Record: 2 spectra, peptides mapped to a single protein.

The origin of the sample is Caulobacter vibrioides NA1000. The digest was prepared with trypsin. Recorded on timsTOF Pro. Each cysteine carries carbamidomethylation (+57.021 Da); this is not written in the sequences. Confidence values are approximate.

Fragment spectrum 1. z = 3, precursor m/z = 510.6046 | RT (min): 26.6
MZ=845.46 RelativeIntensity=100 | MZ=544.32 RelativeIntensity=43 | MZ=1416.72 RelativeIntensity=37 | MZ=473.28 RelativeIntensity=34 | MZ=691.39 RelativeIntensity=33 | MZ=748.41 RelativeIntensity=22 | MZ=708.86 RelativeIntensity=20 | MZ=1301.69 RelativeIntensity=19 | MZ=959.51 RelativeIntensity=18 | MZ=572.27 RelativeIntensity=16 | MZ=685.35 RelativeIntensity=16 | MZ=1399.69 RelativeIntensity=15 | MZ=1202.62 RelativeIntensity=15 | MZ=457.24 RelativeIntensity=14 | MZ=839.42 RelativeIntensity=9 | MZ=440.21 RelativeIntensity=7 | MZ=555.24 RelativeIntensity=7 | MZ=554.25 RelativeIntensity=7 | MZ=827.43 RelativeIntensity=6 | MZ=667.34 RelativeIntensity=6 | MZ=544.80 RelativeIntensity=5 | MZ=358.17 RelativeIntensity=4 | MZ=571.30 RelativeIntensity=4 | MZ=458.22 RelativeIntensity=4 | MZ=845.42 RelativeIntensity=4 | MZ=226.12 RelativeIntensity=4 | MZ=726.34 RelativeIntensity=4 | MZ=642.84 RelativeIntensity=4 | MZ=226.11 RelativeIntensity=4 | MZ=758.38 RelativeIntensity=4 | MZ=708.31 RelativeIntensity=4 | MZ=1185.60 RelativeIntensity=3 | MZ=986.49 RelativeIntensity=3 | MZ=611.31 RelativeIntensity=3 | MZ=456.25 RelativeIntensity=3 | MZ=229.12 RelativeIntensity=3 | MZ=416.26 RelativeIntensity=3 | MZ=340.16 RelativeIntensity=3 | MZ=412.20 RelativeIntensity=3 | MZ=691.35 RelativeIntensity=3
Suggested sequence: IDVDKNPGFAGQLR, high
Labelled peaks: 845.46: y8, 544.32: y5, 1416.72: y13, 473.28: y4, 691.39: y6, 748.41: y7, 708.86: y13++, 1301.69: y12, 959.51: y9, 685.35: b6, 1399.69: y13-NH3, 1202.62: y11, 457.24: int(VDKN), 839.42: b8, 667.34: b6-H2O, 358.17: int(DKN), 571.30: b5, 458.22: int(DVDK), 642.84: y12-NH3++, 1185.60: y11-NH3, 986.49: b9, 456.25: y4-NH3, 229.12: b2, 416.26: y3

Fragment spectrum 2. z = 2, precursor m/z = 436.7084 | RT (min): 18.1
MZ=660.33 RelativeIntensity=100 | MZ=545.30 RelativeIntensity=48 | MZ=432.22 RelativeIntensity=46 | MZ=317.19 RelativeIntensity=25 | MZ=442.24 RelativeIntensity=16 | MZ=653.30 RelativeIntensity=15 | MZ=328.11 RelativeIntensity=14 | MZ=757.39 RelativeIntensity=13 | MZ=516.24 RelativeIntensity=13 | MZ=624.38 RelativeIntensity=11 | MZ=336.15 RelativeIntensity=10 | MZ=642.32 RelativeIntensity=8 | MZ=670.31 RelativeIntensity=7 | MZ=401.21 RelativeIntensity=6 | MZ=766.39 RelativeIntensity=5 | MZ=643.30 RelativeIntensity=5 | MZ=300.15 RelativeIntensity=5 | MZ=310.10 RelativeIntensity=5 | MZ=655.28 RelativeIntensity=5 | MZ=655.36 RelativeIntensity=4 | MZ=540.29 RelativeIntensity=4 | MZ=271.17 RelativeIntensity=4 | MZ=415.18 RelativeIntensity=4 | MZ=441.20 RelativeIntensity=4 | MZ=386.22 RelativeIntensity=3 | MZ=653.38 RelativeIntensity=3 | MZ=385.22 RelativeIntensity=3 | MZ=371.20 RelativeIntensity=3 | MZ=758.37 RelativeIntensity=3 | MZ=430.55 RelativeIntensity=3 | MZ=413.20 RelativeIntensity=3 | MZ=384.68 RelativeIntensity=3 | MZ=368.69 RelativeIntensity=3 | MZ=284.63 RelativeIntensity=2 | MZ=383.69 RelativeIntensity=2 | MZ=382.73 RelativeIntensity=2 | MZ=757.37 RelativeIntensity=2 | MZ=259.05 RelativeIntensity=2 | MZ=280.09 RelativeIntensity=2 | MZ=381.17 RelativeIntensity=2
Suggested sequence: DPDLDAAR, high
Labelled peaks: 660.33: y6, 545.30: y5, 432.22: y4, 317.19: y3, 328.11: b3, 757.39: y7, 642.32: y6-H2O, 643.30: y6-NH3, 300.15: int(LDA), 310.10: b3-H2O, 415.18: int(DLDA), 441.20: b4, 413.20: a4

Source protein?
Thioredoxin (CCNA_00109, A0A0H3C5Z7).

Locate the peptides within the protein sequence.
IDVDKNPGFAGQLR (73-86), DPDLDAAR (196-203).

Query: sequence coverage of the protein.
The peptides cover 22 of the 299 residues, i.e. 7%.